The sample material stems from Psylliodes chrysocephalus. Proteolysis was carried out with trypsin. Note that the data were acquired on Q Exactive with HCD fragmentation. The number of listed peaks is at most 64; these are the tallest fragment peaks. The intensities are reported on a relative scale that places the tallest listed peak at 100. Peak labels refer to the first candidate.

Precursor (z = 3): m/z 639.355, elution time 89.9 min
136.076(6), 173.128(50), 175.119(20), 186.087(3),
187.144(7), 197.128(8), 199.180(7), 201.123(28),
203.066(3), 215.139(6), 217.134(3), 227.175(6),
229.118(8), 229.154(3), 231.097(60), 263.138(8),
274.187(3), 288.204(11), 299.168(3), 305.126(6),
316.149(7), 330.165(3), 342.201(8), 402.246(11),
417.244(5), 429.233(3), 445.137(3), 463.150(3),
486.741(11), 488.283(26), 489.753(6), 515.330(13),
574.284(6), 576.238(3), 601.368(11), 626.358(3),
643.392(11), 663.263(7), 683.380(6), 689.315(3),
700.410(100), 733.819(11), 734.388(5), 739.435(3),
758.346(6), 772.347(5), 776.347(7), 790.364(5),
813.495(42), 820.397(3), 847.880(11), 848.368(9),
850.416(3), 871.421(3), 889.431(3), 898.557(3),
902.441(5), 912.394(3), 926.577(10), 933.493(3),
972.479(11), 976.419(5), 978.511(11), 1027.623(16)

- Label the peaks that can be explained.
  175.119,y1 +R
274.187,y2 +V
402.246,y3 +Q
515.330,y4 +L
643.392,y5 +Q
700.410,y6 +G
813.495,y7 +L
926.577,y8 +L
1027.623,y9 +T
201.123,b2 +TV
330.165,b3 +E
663.263,b6 +MSD
776.347,b7 +L
889.431,b8 +L
626.358,y5-NH3
683.380,y6-NH3
758.346,b7-H2O
871.421,b8-H2O
972.479,b9-H2O
173.128,a2
186.087,int. GQ
187.144,int. LT-CO
197.128,int. LT-H2O
199.180,int. LL-CO
203.066,int. SD
215.139,int. LT
227.175,int. LL
229.118,int. VE
316.149,int. SDL
342.201,int. DLL
429.233,int. SDLL
463.150,int. EMSD

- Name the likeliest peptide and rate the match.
  TVEMSDLLTLLGQLQVR
Conf.: high

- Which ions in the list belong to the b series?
  b2, b3, b6, b7 and b8.